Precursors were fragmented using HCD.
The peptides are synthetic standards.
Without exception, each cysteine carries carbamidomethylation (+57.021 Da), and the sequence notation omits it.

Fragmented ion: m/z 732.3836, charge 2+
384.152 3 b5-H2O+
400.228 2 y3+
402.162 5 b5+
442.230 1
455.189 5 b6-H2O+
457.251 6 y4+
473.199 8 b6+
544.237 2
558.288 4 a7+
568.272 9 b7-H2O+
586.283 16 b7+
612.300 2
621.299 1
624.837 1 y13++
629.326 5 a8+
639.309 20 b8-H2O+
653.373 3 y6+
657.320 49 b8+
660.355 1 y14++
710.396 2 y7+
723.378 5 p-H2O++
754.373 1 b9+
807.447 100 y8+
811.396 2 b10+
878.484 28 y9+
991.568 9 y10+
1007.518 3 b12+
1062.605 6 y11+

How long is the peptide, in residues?
The peptide has 16 residues.

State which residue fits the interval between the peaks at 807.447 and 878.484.
The residue mass of alanine (A) is 71.037, which matches the gap of 71.037.

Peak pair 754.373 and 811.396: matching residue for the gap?
The step is 57.023; glycine (G) has residue mass 57.021 and matches it.

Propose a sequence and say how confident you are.
SGAGEALAPGPVGPQR
Estimated confidence: very strong

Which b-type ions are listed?
b5, b6, b7, b8, b9, b10 and b12.

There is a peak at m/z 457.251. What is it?
m/z 457.251 is identified as y4+, representing the last 4 residues (GPQR), charge 1+.

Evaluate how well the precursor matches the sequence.
Error -0.1 ppm vs. calculated m/z 732.3837.

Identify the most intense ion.
The ion observed at m/z 807.447 is y8+. It represents the last 8 residues (PGPVGPQR), charge 1+.